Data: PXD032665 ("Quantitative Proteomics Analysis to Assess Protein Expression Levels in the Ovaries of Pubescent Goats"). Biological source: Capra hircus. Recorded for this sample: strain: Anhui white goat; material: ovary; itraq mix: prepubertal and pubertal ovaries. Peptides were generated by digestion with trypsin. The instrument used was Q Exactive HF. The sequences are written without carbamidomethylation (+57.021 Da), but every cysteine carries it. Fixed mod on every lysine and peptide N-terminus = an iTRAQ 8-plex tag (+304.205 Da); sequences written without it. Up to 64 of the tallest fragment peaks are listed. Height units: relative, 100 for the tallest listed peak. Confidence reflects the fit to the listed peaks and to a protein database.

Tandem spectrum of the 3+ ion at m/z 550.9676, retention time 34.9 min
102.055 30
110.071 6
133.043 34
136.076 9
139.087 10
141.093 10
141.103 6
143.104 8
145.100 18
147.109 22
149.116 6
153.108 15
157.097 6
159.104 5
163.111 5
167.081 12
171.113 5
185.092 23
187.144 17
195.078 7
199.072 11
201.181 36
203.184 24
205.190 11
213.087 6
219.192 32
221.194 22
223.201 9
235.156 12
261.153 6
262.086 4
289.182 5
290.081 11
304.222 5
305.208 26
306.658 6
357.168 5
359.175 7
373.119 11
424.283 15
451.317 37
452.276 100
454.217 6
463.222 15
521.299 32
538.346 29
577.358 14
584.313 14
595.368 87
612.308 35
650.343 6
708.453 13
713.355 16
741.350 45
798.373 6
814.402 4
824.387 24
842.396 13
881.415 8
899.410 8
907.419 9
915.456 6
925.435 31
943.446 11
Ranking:
1. FCETTIGSK, probability 99%
Monoisotopic mass: 1649.8908 Da; Precursor error: -6.0 ppm; Share of listed intensity explained: 55%; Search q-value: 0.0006; Observed mass: 1649.881 Da; Residues the ladder does not order: none
Peak identities:
451.317	y(1)
538.346	y(2)
595.368	y(3)
708.453	y(4)
452.276	b(1)
612.308	b(2)
741.350	b(3)
842.396	b(4)
943.446	b(5)
577.358	y(3)-H2O
289.182	y(3)-H2O^2+
824.387	b(4)-H2O
925.435	b(5)-H2O
424.283	a(1)
584.313	a(2)
713.355	a(3)
814.402	a(4)
171.113	internal IG
262.086	internal CE-CO
290.081	internal CE
102.055	E immonium
133.043	C(cam) immonium
305.208	cleaved tag